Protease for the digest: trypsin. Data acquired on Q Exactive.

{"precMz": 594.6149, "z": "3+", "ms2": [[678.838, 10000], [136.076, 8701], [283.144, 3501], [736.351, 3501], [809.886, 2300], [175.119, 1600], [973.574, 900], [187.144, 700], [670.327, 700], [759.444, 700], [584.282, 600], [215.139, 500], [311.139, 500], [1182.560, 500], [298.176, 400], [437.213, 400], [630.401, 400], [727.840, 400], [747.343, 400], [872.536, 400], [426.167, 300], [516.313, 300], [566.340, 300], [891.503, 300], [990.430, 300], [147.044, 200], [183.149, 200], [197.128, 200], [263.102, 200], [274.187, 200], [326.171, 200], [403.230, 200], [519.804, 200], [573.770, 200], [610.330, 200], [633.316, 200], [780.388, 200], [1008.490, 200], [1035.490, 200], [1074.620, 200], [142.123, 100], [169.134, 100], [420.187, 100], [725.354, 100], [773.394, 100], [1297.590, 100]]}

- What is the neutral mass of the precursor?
  A neutral mass of 1780.823 Da follows from (m/z − 1.00728) × 3.

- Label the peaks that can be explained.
  Y immonium	136.076
y1	175.119
int. FD	263.102
a2	283.144
b2	311.139
int. DPL	326.171
y3-17	420.187
b3	426.167
y3	437.213
y8^2	573.770
y4	584.282
int. PLRNE	610.330
y10-17^2	670.327
y10^2	678.838
y11-17^2	727.840
y11^2	736.351
y5	747.343
int. PLRNEY	773.394
y12^2	809.886
y7	990.430
b8	1035.490

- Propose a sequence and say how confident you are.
  YFDPLRNEYFFDR
Estimated confidence: 99%

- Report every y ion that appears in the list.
  y1, y3, y4, y5, y7, y8, y10, y11 and y12.

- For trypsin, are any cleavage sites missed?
  Yes: after R6 (1 in all).

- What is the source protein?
  Potassium voltage-gated channel subfamily A member 1 (Kcna1, P16388), residues 72 to 84; number of other genes with the same peptide: 4.